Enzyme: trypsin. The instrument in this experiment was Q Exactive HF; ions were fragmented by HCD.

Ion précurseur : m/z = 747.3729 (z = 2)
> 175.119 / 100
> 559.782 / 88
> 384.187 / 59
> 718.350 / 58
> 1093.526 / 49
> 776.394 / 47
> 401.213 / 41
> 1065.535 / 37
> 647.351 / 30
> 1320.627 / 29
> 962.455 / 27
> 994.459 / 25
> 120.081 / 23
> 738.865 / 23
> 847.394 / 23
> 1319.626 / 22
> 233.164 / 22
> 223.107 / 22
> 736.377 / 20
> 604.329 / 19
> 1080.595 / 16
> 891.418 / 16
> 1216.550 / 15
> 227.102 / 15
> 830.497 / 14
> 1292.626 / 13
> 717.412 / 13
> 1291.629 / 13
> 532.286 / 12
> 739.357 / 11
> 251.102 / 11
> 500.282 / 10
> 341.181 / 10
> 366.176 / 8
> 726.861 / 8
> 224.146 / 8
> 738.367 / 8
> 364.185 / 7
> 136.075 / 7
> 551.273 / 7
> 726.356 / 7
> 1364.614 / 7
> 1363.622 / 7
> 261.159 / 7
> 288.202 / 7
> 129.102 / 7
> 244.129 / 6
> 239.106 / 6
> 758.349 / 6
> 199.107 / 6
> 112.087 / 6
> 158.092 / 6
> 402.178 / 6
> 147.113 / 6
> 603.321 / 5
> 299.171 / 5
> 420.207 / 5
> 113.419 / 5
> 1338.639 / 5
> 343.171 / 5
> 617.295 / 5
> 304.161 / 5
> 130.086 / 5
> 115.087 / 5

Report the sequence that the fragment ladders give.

A neutral mass of 1492.731 Da follows from the precursor at m/z 747.3729 with charge 2+.

The y ions, taken from the C-terminus, build up from water plus a proton (19.018):
y1 175.119: +156.101 = R
y2 304.161: +129.042 = E
y3 401.213: +97.052 = P
y4 500.282: +99.069 = V
y5 647.351: +147.069 = F
y6 776.394: +129.043 = E
y7 891.418: +115.024 = D
y8 962.455: +71.037 = A
The gap from the last y ion to the whole peptide (MH+) is 531.28, which corresponds to a gap, not read here

b series | from N-terminus | start H+ (1.007):
b2 261.159: +260.152 = a gap (could be F + L/I, in either order)
b4 532.286: +271.127 = a gap (could be D + R, in either order)
b5 603.321: +71.035 = A
b6 718.350: +115.029 = D
b7 847.394: +129.044 = E
b8 994.459: +147.065 = F
b9 1093.526: +99.067 = V
b11 1319.626: +226.100 = a gap (could be E + P, in either order)
Interval from the last b ion to the full peptide (MH+ less H2O): 156.10 = R

Result: <gap 260.152><gap 271.127>ADEFVPER, incomplete where a mass is shown.

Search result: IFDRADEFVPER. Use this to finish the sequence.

260.152 = IF (calculated 260.152)
271.127 = DR (calculated 271.128)
Total: 1492.731 Da calculated, 1492.731 Da from the precursor.

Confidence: 0.99
Ions assigned: 112.087 (immonium R-NH3) | 120.081 (immonium F) | 158.092 (y1-NH3) | 175.119 (y1) | 199.107 (int. PE-CO) | 227.102 (int. PE) | 233.164 (a2) | 261.159 (b2) | 304.161 (y2) | 343.171 (int. DRA) | 384.187 (y3-NH3) | 401.213 (y3) | 500.282 (y4) | 532.286 (b4) | 551.273 (y9-NH3++) | 559.782 (y9++) | 603.321 (b5) | 617.295 (y10++) | 647.351 (y5) | 718.350 (b6) | 738.367 (prec-H2O++) | 738.865 (prec-NH3++) | 776.394 (y6) | 847.394 (b7) | 891.418 (y7) | 962.455 (y8) | 994.459 (b8) | 1065.535 (a9) | 1093.526 (b9) | 1216.550 (y10-NH3) | 1291.629 (a11) | 1292.626 (a11 M+1) | 1319.626 (b11) | 1320.627 (b11 M+1) | 1363.622 (y11-NH3) | 1364.614 (y11-NH3 M+1)